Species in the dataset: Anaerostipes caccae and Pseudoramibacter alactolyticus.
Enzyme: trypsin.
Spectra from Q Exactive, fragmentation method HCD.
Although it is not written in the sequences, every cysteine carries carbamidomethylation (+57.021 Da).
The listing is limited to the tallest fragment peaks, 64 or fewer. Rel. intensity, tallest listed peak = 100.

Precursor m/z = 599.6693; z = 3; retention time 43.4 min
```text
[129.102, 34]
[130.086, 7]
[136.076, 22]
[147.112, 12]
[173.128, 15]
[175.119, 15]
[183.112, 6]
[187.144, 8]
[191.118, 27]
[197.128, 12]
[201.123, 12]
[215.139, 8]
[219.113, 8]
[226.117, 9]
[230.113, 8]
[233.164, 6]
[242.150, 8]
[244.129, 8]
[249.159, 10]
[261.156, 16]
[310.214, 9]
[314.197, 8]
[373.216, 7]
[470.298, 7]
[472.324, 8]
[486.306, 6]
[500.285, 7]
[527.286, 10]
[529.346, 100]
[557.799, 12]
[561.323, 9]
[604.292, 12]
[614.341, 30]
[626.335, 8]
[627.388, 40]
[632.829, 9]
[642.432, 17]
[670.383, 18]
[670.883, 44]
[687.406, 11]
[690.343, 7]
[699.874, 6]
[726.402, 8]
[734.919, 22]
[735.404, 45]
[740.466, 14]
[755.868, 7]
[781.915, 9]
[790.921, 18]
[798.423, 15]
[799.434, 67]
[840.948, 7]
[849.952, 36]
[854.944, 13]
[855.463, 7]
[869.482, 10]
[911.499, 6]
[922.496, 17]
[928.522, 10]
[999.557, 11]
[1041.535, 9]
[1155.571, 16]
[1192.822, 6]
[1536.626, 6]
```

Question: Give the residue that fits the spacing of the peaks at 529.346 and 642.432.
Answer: Observed 113.086, residue mass 113.084, matched to leucine or isoleucine (L/I).

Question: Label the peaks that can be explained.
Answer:
175.119  y1 +R
472.324  y4 +ALL
529.346  y5 +G
642.432  y6 +I
928.522  y9 +GDN
999.557  y10 +A
500.285  y10++
470.298  b4
670.383  b6 +EA
869.482  b8 +QA
1041.535  b10 +GD
1155.571  b11 +N
911.499  y9-NH3
690.343  b14-NH3++
242.150  int IGA

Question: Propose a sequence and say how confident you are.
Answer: KLLDEAQAGDNIGALLR
Probability correct: 0.99

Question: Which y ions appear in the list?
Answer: y1, y4, y5, y6, y9 and y10.